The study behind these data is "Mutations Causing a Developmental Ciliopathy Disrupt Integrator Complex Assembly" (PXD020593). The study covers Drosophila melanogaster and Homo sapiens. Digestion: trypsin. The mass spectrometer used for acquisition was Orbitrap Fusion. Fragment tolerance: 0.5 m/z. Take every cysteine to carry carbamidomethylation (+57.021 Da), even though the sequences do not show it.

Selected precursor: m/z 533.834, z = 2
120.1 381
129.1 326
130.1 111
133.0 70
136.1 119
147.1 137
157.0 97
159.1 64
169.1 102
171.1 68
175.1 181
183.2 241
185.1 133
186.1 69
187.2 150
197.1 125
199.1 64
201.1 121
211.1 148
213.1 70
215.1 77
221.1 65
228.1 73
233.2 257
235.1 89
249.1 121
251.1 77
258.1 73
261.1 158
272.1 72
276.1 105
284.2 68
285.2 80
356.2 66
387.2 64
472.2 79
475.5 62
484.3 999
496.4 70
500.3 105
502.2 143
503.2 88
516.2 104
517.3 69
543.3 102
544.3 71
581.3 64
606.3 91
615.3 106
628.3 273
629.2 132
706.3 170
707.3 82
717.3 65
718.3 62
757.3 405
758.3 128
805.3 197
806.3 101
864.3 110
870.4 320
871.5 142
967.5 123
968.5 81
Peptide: VPLEQIVLR
ID confidence: confident
Mods: none; Molecular formula: C49H87N13O13; Intensity explained: 37%; Bonds covered: 7 of 8; Protein match: Putative ATP-dependent RNA helicase DHX57 (Dmel\CG1582, Q9VZ55); Location: 901-909
Fragment annotation: y1-H2O at 157.0; a2 at 169.1; y1 at 175.1; b2 at 197.1; y3 at 387.2; y8^2 at 484.3; y4 at 500.3; y5 at 628.3; y5 13C at 629.2; y6 at 757.3; y6 13C at 758.3; y7 at 870.4; y7 13C at 871.5; y8 at 967.5; y8 13C at 968.5